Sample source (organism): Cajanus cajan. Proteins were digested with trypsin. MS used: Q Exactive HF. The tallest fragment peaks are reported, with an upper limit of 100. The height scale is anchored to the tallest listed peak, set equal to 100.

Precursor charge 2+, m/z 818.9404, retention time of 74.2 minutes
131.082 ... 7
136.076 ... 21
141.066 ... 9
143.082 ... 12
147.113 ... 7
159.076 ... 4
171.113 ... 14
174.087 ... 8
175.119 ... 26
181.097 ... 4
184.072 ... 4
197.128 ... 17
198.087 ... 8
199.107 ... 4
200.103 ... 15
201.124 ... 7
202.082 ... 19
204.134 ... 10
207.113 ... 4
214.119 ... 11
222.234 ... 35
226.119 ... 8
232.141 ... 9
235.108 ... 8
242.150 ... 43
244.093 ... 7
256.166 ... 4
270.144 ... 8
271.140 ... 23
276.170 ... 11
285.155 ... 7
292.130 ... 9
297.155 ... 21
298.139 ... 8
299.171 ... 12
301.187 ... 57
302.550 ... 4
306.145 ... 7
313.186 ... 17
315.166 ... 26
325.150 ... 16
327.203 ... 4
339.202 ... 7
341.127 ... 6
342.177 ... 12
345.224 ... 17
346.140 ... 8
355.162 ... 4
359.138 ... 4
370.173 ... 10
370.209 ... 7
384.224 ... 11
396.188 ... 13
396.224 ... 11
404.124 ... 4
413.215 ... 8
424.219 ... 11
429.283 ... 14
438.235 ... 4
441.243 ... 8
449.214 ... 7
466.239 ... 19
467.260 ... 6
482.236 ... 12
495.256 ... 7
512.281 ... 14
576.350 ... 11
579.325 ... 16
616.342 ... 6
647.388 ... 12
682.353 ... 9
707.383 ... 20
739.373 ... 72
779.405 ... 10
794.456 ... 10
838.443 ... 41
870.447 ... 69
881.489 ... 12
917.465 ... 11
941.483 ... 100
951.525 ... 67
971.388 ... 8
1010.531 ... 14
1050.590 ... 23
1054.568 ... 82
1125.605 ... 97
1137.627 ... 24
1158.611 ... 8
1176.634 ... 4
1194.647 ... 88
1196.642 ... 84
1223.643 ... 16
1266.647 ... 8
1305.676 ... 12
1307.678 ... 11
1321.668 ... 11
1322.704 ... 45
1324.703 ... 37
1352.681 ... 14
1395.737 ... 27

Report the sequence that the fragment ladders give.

Precursor at m/z 818.9404 and 2+, hence neutral mass 1635.866 Da.

y series, C-terminal residue first, counted from water plus a proton (19.018):
y1 175.119: +156.101 = R
y3 466.239: +291.120 = a gap (could be Q + Y, in either order)
y4 579.325: +113.086 = L/I
y5 707.383: +128.058 = Q
y6 870.447: +163.064 = Y
y7 941.483: +71.036 = A
y8 1054.568: +113.085 = L/I
y9 1125.605: +71.037 = A
y10 1196.642: +71.037 = A
y11 1324.703: +128.061 = Q
y12 1395.737: +71.034 = A
Mass difference, last y ion to MH+: 241.14 = a gap (could be L/I + Q, in either order)

Start at 1.007 (a proton) and follow the b series from the N-terminus:
b2 143.082: +142.075 = a gap consistent with A + A
b3 242.150: +99.068 = V
b4 313.186: +71.036 = A
b5 441.243: +128.057 = Q
b6 512.281: +71.038 = A

Combined: [142.075]VAQAALAYQL[291.120]R. These steps give only the mass of each gap. Read L as L or I.

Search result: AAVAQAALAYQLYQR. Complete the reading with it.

- AA: calculated 142.074, observed 142.075
- YQ: calculated 291.122, observed 291.120
Peptide mass: 1635.873 Da (calculated).

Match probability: 99%
Fragment annotation: y7 = 941.48 | y9 = 1125.61 | y10 = 1196.64 | y8 = 1054.57 | y6 = 870.45 | b3 = 242.15 | y11 = 1324.70 | y12 = 1395.74 | y1 = 175.12 | int(AQA) = 271.14 | imm(Y) = 136.08 | y5 = 707.38 | y3 = 466.24 | b4 = 313.19 | y4 = 579.33 | b6 = 512.28 | int(AQAA) = 342.18 | b2 = 143.08 | int(VAQ) = 299.17 | y11-NH3 = 1307.68 | int(QAAL) = 384.22 | b5-NH3 = 424.22 | b5 = 441.24 | int(AVAQ) = 370.21 | y3-NH3 = 449.21 | b6-NH3 = 495.26 | int(AALA) = 327.20 | int(AAL) = 256.17